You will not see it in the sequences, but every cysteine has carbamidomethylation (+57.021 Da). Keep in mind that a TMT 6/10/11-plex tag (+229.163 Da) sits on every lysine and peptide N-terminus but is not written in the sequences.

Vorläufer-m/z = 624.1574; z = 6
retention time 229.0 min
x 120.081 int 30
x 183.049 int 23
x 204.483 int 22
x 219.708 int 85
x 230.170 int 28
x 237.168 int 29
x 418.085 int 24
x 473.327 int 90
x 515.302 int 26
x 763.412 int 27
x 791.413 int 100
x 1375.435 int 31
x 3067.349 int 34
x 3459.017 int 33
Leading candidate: LAQT[Phospho]VM[Oxidation]TSRIVGTTAYMAPEALRGEIT[Phospho]PK
Confidence in the match: 20%
Runners-up: LAQTVM[Oxidation]TS[Phospho]RIVGTTAYMAPEALRGEIT[Phospho]PK (prob. 10%); LAQTVM[Oxidation]T[Phospho]SRIVGTTAYMAPEALRGEIT[Phospho]PK (prob. 5%); none of these (prob. 65%)
The peaks do not settle the modification site.
Neutral mass: 3738.901 Da
Labelled peaks, taking the likeliest candidate: cleaved tag (230.170), y2^2 (237.168), y2 (473.327), b11^2 (763.412)

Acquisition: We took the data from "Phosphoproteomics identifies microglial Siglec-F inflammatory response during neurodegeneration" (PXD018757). Sample source (organism): Mus musculus. Sample conditions: method: TMT labelled, phosphopeptide enrichment, LC-MS/MS. Protein cleavage by trypsin. Fragmentation mode: HCD.